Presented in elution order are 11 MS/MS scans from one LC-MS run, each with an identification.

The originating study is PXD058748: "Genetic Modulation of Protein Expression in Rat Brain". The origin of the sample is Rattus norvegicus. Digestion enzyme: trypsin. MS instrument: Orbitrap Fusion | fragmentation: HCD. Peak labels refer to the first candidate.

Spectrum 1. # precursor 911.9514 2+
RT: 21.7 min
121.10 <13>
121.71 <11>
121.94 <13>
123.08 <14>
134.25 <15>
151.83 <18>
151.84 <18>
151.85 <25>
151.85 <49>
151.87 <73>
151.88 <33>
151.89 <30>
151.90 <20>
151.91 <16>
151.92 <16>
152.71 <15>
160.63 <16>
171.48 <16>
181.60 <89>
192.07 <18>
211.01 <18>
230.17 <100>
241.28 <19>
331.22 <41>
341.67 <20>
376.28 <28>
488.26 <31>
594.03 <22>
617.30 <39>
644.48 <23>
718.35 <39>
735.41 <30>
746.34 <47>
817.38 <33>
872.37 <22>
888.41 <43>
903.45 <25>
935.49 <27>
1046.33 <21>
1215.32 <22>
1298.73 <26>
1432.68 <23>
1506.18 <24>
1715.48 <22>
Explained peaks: 230.17 whole tag, 331.22 a1, 376.28 y1, 488.26 b2, 617.30 b3, 718.35 a4, 735.41 y4, 746.34 b4, 817.38 b5, 888.41 b6, 935.49 y6
Top candidate: (tmt)-EEEEAAAETEEK(tmt)
Posterior probability: 99%
Calculated monoisotopic mass: 1821.8886 Da
Precursor mass error: -0.2 ppm
Explained intensity: 36%
Bonds covered: 7 of 11
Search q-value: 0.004
Organism: Rattus norvegicus
Measured neutral mass: 1821.888 Da

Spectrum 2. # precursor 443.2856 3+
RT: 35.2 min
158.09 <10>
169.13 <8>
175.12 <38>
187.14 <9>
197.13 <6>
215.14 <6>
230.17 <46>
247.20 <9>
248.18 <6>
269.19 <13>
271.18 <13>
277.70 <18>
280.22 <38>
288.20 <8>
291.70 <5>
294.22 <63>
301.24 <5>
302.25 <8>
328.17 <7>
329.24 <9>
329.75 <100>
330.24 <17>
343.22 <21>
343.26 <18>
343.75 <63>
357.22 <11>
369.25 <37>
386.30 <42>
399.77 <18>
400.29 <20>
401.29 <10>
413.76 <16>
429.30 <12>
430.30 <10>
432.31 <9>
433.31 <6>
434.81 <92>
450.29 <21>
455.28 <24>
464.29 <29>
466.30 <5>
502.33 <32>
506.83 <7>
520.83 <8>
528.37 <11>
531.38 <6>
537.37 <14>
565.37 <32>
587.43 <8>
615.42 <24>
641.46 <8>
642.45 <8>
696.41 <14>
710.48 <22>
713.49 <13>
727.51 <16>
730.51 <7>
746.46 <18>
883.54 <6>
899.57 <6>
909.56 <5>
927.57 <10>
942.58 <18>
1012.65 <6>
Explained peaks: 158.09 y1-NH3, 175.12 y1, 230.17 whole tag, 271.18 y2-NH3, 288.20 y2, 291.70 b3++, 328.17 int PVM, 357.22 b4++, 401.29 y3, 413.76 b5++, 455.28 b6-H2O++, 464.29 b6++, 466.30 b2-NH3, 502.33 y4, 520.83 b7++, 565.37 b3-NH3, 615.42 y5, 696.41 b4-NH3, 746.46 y6, 899.57 a6, 909.56 b6-H2O, 927.57 b6, 942.58 y8
Top candidate: (tmt)-RPVMLTLLR
Posterior probability: 99%
Calculated monoisotopic mass: 1326.8373 Da
Precursor mass error: -1.7 ppm
Explained intensity: 32%
Bonds covered: 7 of 8
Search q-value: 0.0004
Measured neutral mass: 1326.835 Da

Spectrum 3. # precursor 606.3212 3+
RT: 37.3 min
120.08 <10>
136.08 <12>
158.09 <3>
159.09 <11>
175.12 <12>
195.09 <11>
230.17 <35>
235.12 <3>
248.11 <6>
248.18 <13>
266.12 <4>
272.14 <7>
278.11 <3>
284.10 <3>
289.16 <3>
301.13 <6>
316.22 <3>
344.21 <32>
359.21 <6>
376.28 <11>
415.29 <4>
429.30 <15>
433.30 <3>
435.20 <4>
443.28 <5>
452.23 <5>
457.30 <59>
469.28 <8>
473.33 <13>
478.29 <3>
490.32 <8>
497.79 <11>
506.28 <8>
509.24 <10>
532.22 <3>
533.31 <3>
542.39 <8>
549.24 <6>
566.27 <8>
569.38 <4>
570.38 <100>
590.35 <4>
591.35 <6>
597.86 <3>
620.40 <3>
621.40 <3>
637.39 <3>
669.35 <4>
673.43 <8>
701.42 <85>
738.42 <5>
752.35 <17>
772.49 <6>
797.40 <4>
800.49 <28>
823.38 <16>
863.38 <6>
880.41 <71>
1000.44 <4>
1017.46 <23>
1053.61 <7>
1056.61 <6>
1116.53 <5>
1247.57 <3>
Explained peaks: 136.08 Imm-Y, 158.09 y1-NH3, 159.09 Imm-W, 175.12 y1, 195.09 int HG, 230.17 whole tag, 266.12 int HGA, 272.14 y2-NH3, 278.11 int NY, 289.16 y2, 301.13 int WN, 316.22 a1, 344.21 b1, 429.30 a2, 435.20 y3-NH3, 452.23 y3, 457.30 b2, 469.28 b6++, 497.79 b7++, 509.24 y8++, 533.31 b8++, 542.39 a3, 549.24 y4-NH3, 566.27 y4, 570.38 b3, 673.43 a4, 701.42 b4, 752.35 y5, 772.49 a5, 800.49 b5, 823.38 y6, 863.38 y7-NH3, 880.41 y7, 1000.44 y8-NH3, 1017.46 y8, 1116.53 y9, 1247.57 y10
Top candidate: (tmt)-NLLMVHGAWNYNR
Posterior probability: 99%
Calculated monoisotopic mass: 1815.9405 Da
Precursor mass error: +0.7 ppm
Explained intensity: 81%
Bonds covered: 12 of 12
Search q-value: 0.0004
Organism: Rattus norvegicus
Measured neutral mass: 1815.942 Da

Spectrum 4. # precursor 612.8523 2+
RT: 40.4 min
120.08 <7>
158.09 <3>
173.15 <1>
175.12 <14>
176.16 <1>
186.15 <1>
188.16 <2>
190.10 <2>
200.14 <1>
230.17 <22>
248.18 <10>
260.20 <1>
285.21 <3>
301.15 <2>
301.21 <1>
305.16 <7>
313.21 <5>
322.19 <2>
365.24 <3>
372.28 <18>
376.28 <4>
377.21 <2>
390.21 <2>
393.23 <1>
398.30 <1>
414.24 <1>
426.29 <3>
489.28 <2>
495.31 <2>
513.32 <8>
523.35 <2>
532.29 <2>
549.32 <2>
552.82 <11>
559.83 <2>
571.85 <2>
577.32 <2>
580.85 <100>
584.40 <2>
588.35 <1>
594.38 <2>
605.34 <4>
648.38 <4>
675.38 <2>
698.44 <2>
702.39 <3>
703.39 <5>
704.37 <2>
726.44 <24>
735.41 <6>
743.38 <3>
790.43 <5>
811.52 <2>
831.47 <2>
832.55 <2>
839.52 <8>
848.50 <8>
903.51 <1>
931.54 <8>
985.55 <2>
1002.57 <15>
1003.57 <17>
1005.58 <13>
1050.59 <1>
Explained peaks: 120.08 Imm-F, 158.09 y1-NH3, 175.12 y1, 230.17 whole tag, 305.16 y2-NH3, 322.19 y2, 377.21 b1, 426.29 b2-CH4SO, 513.32 b3-CH4SO, 532.29 y4-NH3, 549.32 y4, 577.32 b3, 580.85 parent-CH4SO++, 648.38 y5, 726.44 b5-CH4SO, 735.41 y6, 790.43 b5, 831.47 y7-NH3, 839.52 b6-CH4SO, 848.50 y7, 903.51 b6, 1050.59 b7
Top candidate: (tmt)-M(ox)ISVNIFR
Posterior probability: 99%
Calculated monoisotopic mass: 1223.6899 Da
Precursor mass error: +0.1 ppm
Explained intensity: 59%
Bonds covered: 7 of 7
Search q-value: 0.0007
Organism: Rattus norvegicus
Measured neutral mass: 1223.690 Da

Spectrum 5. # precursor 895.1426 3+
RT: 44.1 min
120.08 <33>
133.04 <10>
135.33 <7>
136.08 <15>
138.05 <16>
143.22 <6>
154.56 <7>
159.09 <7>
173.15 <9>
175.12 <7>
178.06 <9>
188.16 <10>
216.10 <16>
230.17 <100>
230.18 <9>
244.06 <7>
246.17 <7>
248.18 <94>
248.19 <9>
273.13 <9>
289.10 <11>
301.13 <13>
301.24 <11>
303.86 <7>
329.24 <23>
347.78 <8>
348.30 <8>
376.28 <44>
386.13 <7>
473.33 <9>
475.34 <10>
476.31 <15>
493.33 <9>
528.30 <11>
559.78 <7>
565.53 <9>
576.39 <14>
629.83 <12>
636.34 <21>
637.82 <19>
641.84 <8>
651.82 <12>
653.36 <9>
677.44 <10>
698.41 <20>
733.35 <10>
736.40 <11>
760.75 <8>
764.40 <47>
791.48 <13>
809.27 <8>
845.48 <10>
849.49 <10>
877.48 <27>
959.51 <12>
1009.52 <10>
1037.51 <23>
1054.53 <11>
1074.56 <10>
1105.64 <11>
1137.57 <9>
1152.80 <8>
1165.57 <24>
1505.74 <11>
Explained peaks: 120.08 Imm-F, 133.04 Imm-C(cam), 136.08 Imm-Y, 230.17 whole tag, 301.24 a1, 329.24 b1, 376.28 y1, 475.34 y2, 476.31 b2, 576.39 y3, 636.34 b3, 651.82 b8++, 677.44 y4, 733.35 b9++, 736.40 a4, 764.40 b4, 791.48 y5, 849.49 a5, 877.48 b5, 1009.52 a6, 1037.51 b6, 1105.64 y8, 1137.57 a7, 1165.57 b7
Top candidate: (tmt)-VFC(cam)QIC(cam)QHYLTNVNTTVK(tmt)
Posterior probability: 99%
Calculated monoisotopic mass: 2682.4028 Da
Precursor mass error: +1.2 ppm
Explained intensity: 52%
Bonds covered: 15 of 17
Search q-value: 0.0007
Organism: Rattus norvegicus
Measured neutral mass: 2682.406 Da

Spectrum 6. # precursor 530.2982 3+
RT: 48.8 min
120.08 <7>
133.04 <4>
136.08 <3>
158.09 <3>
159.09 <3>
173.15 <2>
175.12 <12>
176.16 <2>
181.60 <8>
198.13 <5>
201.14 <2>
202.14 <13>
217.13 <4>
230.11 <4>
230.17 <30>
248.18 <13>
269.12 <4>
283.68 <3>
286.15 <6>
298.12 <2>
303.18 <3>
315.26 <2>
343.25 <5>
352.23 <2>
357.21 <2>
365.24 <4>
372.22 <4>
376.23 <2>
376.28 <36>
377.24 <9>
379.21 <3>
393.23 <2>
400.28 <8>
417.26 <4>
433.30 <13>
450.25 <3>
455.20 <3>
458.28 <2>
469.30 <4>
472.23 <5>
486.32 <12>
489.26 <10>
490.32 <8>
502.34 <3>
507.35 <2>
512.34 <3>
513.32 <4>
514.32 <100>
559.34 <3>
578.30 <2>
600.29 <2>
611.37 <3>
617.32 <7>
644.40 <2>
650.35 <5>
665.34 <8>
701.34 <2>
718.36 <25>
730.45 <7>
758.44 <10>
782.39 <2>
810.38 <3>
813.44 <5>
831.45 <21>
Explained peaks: 120.08 Imm-F, 158.09 y1-NH3, 159.09 Imm-W, 175.12 y1, 230.11 int TQ, 230.17 whole tag, 269.12 int GNP, 286.15 y2-NH3, 303.18 y2, 315.26 a1, 343.25 b1, 400.28 b2, 472.23 y3-NH3, 486.32 a3, 489.26 y3, 514.32 b3, 600.29 y4-NH3, 611.37 b4, 617.32 y4, 701.34 y5-NH3, 718.36 y5, 730.45 a5, 758.44 b5, 813.44 y6-H2O, 831.45 y6
Top candidate: (tmt)-LGNPFLTQWQR
Posterior probability: 99%
Calculated monoisotopic mass: 1587.8725 Da
Precursor mass error: +0.2 ppm
Explained intensity: 60%
Bonds covered: 10 of 10
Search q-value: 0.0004
Measured neutral mass: 1587.873 Da

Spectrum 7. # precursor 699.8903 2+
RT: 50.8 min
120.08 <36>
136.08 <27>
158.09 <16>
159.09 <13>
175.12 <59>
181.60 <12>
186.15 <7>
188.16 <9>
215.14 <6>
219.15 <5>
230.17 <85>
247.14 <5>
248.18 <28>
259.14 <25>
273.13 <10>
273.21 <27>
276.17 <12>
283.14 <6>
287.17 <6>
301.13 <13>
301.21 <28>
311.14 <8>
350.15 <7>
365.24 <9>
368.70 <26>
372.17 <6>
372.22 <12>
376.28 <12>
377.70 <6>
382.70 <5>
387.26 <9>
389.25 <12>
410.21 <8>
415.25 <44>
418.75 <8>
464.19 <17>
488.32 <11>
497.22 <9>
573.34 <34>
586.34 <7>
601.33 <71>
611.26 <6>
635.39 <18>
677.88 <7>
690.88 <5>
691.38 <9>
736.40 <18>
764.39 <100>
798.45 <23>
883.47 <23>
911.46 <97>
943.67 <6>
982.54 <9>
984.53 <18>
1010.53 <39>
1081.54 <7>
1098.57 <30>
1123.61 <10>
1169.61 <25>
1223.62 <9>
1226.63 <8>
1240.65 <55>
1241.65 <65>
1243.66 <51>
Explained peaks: 120.08 Imm-F, 136.08 Imm-Y, 158.09 y1-NH3, 159.09 Imm-W, 175.12 y1, 215.14 int LT, 219.15 int FV-CO, 230.17 whole tag, 247.14 int FV, 259.14 y2-NH3, 273.13 int NW-CO, 273.21 a1, 276.17 y2, 283.14 int YF-CO, 301.13 int NW, 301.21 b1, 311.14 int YF, 350.15 int WY, 372.22 y3-NH3, 387.26 a2, 389.25 y3, 410.21 int YFV, 415.25 b2, 464.19 int NWY, 488.32 y4, 497.22 int WYF, 573.34 a3, 601.33 b3, 611.26 int NWYF, 635.39 y5, 690.88 parent-H2O++, 691.38 parent-NH3++, 736.40 a4, 764.39 b4, 798.45 y6, 883.47 a5, 911.46 b5, 982.54 a6, 984.53 y7, 1010.53 b6, 1081.54 y8-NH3, 1098.57 y8, 1123.61 b7
Top candidate: (tmt)-ANWYFVLTR
Posterior probability: 99%
Calculated monoisotopic mass: 1397.7659 Da
Precursor mass error: +0.1 ppm
Explained intensity: 74%
Bonds covered: 8 of 8
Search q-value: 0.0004
Organism: Rattus norvegicus
Measured neutral mass: 1397.766 Da

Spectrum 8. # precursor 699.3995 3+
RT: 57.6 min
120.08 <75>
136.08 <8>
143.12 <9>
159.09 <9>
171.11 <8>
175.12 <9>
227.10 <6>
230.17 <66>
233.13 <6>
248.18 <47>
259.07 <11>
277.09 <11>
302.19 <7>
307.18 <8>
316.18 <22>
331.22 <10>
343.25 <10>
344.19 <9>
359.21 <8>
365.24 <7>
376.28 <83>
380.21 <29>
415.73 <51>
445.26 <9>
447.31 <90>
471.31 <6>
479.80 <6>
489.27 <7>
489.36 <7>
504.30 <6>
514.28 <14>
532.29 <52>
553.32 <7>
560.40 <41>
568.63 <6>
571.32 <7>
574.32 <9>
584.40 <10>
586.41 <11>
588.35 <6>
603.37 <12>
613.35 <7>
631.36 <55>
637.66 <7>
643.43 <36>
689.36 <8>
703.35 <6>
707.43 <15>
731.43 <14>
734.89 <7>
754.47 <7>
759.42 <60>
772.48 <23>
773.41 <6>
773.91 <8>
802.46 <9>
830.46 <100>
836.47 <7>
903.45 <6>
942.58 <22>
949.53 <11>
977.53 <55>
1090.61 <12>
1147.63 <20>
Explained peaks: 120.08 Imm-F, 143.12 int LG-CO, 171.11 int LG, 230.17 whole tag, 259.07 int EM(ox)-H2O, 277.09 int EM(ox), 331.22 b1, 376.28 y1, 445.26 b2, 447.31 y2, 504.30 a3, 514.28 b3-H2O, 532.29 b3, 560.40 y3, 603.37 a4, 613.35 b4-H2O, 631.36 b4, 643.43 y4-CH4SO, 707.43 y4, 731.43 a5, 759.42 b5, 772.48 y5-CH4SO, 802.46 a6, 830.46 b6, 836.47 y5, 942.58 y7-CH4SO, 949.53 a7, 977.53 b7, 1090.61 b8, 1147.63 b9
Top candidate: (tmt)-TNSVQAFLGLEM(ox)LAK(tmt)
Posterior probability: 99%
Calculated monoisotopic mass: 2095.1753 Da
Precursor mass error: +0.6 ppm
Explained intensity: 72%
Bonds covered: 14 of 14
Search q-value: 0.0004
Organism: Rattus norvegicus
Measured neutral mass: 2095.177 Da

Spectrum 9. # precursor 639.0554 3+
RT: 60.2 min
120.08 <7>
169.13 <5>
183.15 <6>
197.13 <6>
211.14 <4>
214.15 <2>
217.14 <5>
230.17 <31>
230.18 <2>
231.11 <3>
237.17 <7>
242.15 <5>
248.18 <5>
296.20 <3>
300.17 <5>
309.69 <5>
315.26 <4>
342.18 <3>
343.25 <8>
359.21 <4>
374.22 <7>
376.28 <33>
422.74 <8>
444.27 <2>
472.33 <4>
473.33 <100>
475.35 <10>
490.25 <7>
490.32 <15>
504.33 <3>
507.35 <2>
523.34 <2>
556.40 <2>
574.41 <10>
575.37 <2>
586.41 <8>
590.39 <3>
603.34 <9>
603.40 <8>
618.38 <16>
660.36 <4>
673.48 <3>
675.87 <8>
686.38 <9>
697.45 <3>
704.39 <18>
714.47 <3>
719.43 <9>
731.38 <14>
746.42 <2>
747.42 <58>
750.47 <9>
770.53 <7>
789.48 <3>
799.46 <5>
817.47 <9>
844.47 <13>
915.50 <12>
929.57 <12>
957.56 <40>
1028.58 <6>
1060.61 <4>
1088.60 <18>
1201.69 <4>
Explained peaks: 120.08 Imm-F, 183.15 int PL-CO, 211.14 int PL, 214.15 int LQ-CO, 230.17 whole tag, 237.17 y2++, 242.15 int LQ, 315.26 a1, 342.18 int PLM, 343.25 b1, 376.28 y1, 473.33 y2, 490.32 b2, 586.41 y3, 590.39 a3, 618.38 b3, 697.45 y4-NH3, 714.47 y4, 719.43 a4, 747.42 b4, 844.47 b5, 929.57 a6, 957.56 b6, 1060.61 a7, 1088.60 b7, 1201.69 b8
Top candidate: (tmt)-LFQEPLMLQIPK(tmt)
Posterior probability: 99%
Calculated monoisotopic mass: 1914.1418 Da
Precursor mass error: +1.3 ppm
Explained intensity: 65%
Bonds covered: 11 of 11
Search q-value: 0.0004
Organism: Rattus norvegicus
Measured neutral mass: 1914.144 Da

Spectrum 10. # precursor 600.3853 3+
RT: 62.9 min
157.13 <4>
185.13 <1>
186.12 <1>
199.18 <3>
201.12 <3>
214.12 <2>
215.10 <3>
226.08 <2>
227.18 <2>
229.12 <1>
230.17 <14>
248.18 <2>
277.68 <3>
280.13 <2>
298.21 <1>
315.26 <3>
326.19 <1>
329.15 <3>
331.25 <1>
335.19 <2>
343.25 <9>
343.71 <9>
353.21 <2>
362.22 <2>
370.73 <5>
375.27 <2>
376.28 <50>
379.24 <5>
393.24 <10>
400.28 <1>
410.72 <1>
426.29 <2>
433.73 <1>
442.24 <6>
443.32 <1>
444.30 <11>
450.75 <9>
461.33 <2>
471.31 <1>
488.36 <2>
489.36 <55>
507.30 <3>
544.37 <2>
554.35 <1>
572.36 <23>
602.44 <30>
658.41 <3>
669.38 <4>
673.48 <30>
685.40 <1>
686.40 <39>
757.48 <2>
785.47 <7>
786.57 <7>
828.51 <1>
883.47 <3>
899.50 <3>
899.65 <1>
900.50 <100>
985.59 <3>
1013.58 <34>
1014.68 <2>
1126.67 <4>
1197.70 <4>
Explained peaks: 157.13 int LA-CO, 185.13 int LA, 186.12 int NV-CO, 199.18 int LL-CO, 201.12 int DL-CO, 214.12 int NV, 215.10 int VD, 227.18 int LL, 229.12 int DL, 230.17 whole tag, 298.21 int LLA, 315.26 a1, 329.15 int NVD, 343.25 b1, 376.28 y1, 426.29 b2-H2O, 444.30 b2, 489.36 y2, 544.37 a3, 554.35 b3-H2O, 572.36 b3, 602.44 y3, 658.41 a4, 669.38 b4-NH3, 673.48 y4, 686.40 b4, 757.48 a5, 785.47 b5, 786.57 y5, 883.47 b6-NH3, 899.65 y6, 900.50 b6, 985.59 a7, 1013.58 b7, 1014.68 y7, 1126.67 b8, 1197.70 b9
Top candidate: (tmt)-LTQNVDLLALLK(tmt)
Posterior probability: 99%
Calculated monoisotopic mass: 1798.1334 Da
Precursor mass error: +0.4 ppm
Explained intensity: 85%
Bonds covered: 11 of 11
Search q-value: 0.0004
Measured neutral mass: 1798.134 Da

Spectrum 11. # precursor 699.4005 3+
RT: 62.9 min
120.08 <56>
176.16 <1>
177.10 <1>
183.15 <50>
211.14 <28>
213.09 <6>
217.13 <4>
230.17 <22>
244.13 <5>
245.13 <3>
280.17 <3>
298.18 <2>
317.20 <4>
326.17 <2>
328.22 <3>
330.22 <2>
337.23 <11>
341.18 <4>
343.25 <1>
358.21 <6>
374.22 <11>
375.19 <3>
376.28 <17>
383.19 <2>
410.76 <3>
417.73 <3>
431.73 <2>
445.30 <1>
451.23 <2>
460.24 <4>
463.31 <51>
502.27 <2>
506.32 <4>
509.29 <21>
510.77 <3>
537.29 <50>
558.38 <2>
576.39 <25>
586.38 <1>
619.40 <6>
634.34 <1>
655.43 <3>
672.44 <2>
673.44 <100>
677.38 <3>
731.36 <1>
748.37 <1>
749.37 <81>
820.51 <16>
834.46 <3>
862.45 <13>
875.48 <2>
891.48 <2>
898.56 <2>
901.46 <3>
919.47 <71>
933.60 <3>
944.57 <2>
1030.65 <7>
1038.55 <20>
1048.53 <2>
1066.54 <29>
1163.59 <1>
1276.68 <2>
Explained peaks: 120.08 Imm-F, 183.15 int PL-CO, 211.14 int PL, 213.09 int PD, 217.13 int FP-CO, 230.17 whole tag, 245.13 int FP, 280.17 int PLS-H2O, 298.18 int PLS, 317.20 b1, 326.17 int PDI, 328.22 y4-H2O++, 337.23 y4++, 358.21 int FPL, 374.22 b2, 376.28 y1, 383.19 int PDIG, 410.76 y5++, 445.30 y2-H2O, 463.31 y2, 509.29 a3, 537.29 b3, 558.38 y3-H2O, 576.39 y3, 634.34 b4, 655.43 y4-H2O, 673.44 y4, 731.36 b5-H2O, 749.37 b5, 820.51 y5, 834.46 a6, 862.45 b6, 891.48 a7, 901.46 b7-H2O, 919.47 b7, 933.60 y6, 1030.65 y7, 1038.55 a8, 1048.53 b8-H2O, 1066.54 b8, 1163.59 b9, 1276.68 b10
Top candidate: (tmt)-SGYPDIGFPLFPLSK(tmt)
Posterior probability: 99%
Calculated monoisotopic mass: 2095.1760 Da
Precursor mass error: +1.8 ppm
Explained intensity: 93%
Bonds covered: 14 of 14
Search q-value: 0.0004
Organism: Rattus norvegicus
Measured neutral mass: 2095.180 Da